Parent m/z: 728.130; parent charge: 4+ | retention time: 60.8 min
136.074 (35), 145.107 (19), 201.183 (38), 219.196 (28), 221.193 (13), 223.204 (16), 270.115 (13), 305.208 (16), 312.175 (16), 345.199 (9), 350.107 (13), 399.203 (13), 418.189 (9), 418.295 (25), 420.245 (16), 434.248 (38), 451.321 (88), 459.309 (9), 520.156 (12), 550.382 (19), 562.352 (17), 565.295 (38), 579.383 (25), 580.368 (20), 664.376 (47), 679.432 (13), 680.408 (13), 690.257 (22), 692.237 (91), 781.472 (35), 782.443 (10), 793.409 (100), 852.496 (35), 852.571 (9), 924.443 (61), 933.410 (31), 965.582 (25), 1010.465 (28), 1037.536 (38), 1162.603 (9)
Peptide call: (itraq8)-EMVEMLFSDDSDLQLATTQK(itraq8)
Reliability: 90%
Modified residues: an iTRAQ 8-plex tag on the N-terminus and an iTRAQ 8-plex tag on K20 | Elemental formula: C111[13C]14H205N29[15N]2O43S2 | Theoretical neutral mass: 2908.4659 Da | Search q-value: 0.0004 | Measured neutral mass: 2908.491 Da | Residues the ladder does not order: F7-Q14
Ions assigned:
793.41 → b4
451.32 → y1
924.44 → b5
664.38 → b3
434.25 → b1
565.30 → b2
1037.54 → b6
781.47 → y4
852.50 → y5
579.38 → y2
965.58 → y6
562.35 → y2-NH3

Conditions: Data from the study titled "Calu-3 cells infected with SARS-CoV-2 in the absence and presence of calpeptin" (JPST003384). Sample source (organism): Homo sapiens. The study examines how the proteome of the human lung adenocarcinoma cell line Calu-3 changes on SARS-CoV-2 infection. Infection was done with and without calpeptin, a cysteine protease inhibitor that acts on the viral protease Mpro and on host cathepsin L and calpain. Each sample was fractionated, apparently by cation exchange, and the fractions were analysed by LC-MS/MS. The sample: strain: Calu-3; material: cells. Protease used: trypsin. Which instrument? TripleTOF 5600.